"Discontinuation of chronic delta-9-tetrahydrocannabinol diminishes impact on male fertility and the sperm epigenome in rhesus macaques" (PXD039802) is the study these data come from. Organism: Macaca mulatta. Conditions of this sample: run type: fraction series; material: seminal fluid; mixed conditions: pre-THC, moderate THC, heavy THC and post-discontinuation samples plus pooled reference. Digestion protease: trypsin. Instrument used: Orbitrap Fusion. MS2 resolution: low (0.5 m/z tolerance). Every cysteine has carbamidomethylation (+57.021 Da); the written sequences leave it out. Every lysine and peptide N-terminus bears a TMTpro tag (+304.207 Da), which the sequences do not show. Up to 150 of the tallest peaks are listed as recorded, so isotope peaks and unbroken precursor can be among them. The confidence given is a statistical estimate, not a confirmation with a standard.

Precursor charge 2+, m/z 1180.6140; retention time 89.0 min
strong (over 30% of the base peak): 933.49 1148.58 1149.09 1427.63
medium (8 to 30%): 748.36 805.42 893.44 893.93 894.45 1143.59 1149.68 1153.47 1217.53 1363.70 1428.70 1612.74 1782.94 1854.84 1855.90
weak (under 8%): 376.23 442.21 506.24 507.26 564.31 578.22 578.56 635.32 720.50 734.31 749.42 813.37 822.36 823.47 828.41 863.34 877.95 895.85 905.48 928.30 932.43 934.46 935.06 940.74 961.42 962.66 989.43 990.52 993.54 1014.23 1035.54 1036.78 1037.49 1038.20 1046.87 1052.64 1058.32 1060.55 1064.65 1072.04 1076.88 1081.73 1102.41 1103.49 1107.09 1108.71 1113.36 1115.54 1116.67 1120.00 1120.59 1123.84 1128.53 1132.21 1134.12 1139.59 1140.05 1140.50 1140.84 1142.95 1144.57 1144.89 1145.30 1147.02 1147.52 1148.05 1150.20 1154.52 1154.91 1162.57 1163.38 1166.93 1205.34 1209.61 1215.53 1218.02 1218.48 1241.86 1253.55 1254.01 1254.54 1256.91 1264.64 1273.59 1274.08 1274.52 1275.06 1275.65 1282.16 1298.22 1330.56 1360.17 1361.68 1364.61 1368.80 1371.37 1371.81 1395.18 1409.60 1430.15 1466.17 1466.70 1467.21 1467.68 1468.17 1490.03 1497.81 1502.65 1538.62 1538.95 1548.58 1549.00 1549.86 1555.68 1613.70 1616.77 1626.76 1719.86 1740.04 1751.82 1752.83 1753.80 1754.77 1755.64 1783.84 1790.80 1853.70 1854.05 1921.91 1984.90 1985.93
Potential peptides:
  AMAGLGQPLPQEELDAM(+15.99)IR, 0.99
Modifications: oxidation on M17 | Theoretical neutral mass: 2359.2200 Da | Explained intensity: 35% | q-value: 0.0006 | Precursor neutral mass: 2359.213 Da | Specificity: one end was not made by the enzyme
Peak identities: 506.24 = y4 | 1120.59 = y9 | 1217.53 = y10 | 1427.63 = y12 | 1555.68 = y13 | 1612.74 = y14 | 1782.94 = y16 | 1984.90 = y18 | 376.23 = b1 | 507.26 = b2 | 578.22 = b3 | 635.32 = b4 | 748.36 = b5 | 805.42 = b6 | 933.49 = b7 | 1143.59 = b9 | 1497.81 = b12 | 1626.76 = b13 | 1854.84 = b15 | 1103.49 = y9-NH3 | 905.48 = a7 | 749.42 = b5 isotope | 934.46 = b7 isotope | 1144.57 = b9 isotope | 1428.70 = y12 isotope | 1613.70 = y14 isotope | 1783.84 = y16 isotope | 1855.90 = b15 isotope | 1985.93 = y18 isotope